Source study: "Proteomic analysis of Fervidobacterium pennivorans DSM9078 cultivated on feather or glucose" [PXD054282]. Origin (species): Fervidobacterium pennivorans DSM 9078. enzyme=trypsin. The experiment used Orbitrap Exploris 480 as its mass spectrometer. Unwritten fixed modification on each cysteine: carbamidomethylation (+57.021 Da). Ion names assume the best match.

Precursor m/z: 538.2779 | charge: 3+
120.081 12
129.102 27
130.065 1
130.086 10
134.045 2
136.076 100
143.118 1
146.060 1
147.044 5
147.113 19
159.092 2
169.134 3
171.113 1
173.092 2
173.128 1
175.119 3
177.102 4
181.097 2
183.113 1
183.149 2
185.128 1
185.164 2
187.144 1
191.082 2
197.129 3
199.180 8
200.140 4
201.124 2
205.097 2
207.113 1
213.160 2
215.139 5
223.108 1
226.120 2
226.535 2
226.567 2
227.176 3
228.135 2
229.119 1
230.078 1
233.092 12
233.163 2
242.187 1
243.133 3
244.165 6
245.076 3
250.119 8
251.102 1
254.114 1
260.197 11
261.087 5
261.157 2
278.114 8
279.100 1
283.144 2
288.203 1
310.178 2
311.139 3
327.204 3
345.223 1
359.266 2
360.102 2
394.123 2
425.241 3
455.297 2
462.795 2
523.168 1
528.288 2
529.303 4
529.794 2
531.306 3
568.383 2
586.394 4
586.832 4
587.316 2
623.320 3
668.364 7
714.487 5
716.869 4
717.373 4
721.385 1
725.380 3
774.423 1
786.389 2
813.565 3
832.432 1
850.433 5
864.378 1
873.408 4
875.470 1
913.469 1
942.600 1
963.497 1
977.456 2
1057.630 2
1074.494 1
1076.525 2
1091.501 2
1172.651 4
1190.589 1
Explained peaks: y1+ +K at 147.11; y2+ +I at 260.20; y3+ +V at 359.27; y5+ +NL at 586.39; y6+ +K at 714.49; y7+ +V at 813.57; y8+ +E at 942.60; y9+ +D at 1057.63; y10+ +D at 1172.65; y10++ at 586.83; y11++ +Y at 668.36; y12++ +N at 725.38; b2+ +YN at 278.11; y1-H2O+ at 129.10; y1-NH3+ at 130.09; y2-H2O+ at 242.19; y8-H2O++ at 462.80; y12-NH3++ at 716.87; b2-NH3+ at 261.09; a2+ at 250.12; LV-CO internal at 185.16; NL-CO internal at 200.14; EV-CO internal at 201.12; LV internal at 213.16; NL internal at 228.14; EV internal at 229.12; DE internal at 245.08; YD-CO internal at 251.10; YD internal at 279.10; NLV internal at 327.20; DDE internal at 360.10; YDD internal at 394.12; VKNL internal at 455.30; YDDE internal at 523.17; imm. Y at 136.08; y12-NH3++ isotope at 717.37
Shortlist:
1. YNYDDEVKNLVIK - 0.99
Theoretical neutral mass: 1611.8144 Da
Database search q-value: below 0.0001
Observed mass: 1611.812 Da
Peptide ends: one end was not made by the enzyme